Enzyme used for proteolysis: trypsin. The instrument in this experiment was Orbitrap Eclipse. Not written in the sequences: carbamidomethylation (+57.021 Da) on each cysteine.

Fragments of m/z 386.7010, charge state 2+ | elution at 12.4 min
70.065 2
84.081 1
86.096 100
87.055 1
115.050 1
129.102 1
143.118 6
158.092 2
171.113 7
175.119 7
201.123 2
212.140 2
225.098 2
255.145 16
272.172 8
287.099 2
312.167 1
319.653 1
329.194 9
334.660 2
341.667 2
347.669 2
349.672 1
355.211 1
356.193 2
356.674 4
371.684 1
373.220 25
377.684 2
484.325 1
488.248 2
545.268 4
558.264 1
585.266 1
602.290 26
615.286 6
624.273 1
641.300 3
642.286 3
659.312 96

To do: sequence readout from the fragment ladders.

The precursor is at m/z 386.7010, its charge is 2+, and its neutral mass is 771.387 Da.

y series read C-terminus first; origin at water plus a proton (19.018):
y1 175.119: +156.101 = R
y2 272.172: +97.053 = P
y3 373.220: +101.048 = T
y4 488.248: +115.028 = D
y5 545.268: +57.020 = G
y6 602.290: +57.022 = G
y7 659.312: +57.022 = G
From the final y ion to the full peptide (MH+): 113.08 = L/I

With a calculated mass of 771.388 Da, IGGGDTPR is the matched peptide. Caveat: nothing in these steps tells L from I.

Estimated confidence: 0.99
Assignments: 86.096 [imm. L/I] | 659.312 [y7] | 602.290 [y6] | 373.220 [y3] | 255.145 [y2-NH3] | 272.172 [y2] | 171.113 [b2] | 175.119 [y1] | 143.118 [a2] | 545.268 [y5] | 642.286 [y7-NH3] | 641.300 [y7-H2O] | 70.065 [imm. P] | 488.248 [y4] | 356.193 [y3-NH3] | 158.092 [y1-NH3] | 287.099 [int(GGGD)] | 87.055 [int(GG-CO)] | 355.211 [y3-H2O] | 115.050 [int(GG)] | 585.266 [y6-NH3]